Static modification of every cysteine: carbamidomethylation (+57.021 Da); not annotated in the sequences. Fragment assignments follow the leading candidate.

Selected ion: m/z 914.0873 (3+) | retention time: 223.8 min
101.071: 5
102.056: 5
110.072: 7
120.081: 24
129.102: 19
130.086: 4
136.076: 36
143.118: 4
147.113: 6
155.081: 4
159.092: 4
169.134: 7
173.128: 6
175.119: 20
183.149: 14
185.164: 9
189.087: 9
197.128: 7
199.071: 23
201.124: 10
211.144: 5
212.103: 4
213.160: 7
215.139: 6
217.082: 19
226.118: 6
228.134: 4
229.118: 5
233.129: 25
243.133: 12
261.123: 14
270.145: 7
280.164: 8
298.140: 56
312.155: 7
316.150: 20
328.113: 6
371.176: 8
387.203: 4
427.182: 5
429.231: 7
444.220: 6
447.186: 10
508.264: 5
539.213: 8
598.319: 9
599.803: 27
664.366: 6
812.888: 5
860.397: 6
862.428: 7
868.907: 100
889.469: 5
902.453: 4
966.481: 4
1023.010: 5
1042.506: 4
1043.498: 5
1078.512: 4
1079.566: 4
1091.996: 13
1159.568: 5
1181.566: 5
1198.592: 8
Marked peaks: [(175.12, "y(1) +R"), (508.26, "y(3) +FW"), (664.37, "y(4) +R"), (1198.59, "y(8)"), (599.80, "y(8)²⁺"), (868.91, "y(12)²⁺"), (1092.00, "y(16)²⁺"), (217.08, "b(2) +DT"), (316.15, "b(3) +V"), (429.23, "b(4) +L"), (889.47, "y(6)-NH3"), (1181.57, "y(8)-NH3"), (860.40, "y(12)-NH3²⁺"), (199.07, "b(2)-H2O"), (298.14, "b(3)-H2O"), (189.09, "a(2)"), (173.13, "int TV-CO"), (185.16, "int VL-CO"), (201.12, "int TV"), (213.16, "int VL"), (215.14, "int LE-CO"), (233.13, "int PY-CO"), (243.13, "int LE"), (261.12, "int PY"), (447.19, "int PYAD"), (539.21, "int DPYY"), (102.06, "imm E"), (120.08, "imm F"), (136.08, "imm Y"), (159.09, "imm W")]
Ranked matches:
  DTVLEPYADPYYDYEIERFWR, probability 0.90
PTMs: none; Formula: C129H174N28O39; Theoretical neutral mass: 2739.2493 Da; Precursor mass error: -3.4 ppm; Matched intensity: 71%; Cleavages seen: 9 of 20; From protein: Zinc finger CCCH domain-containing protein 18 (ZC3H18, Q86VM9); Residues: 361-381; Residues whose order the peaks leave open: D1-T2, P6-D9, P10-D13, Y14-E17, F19-W20

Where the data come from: Origin (species): Homo sapiens. Protein cleavage by trypsin. Fragmentation: HCD.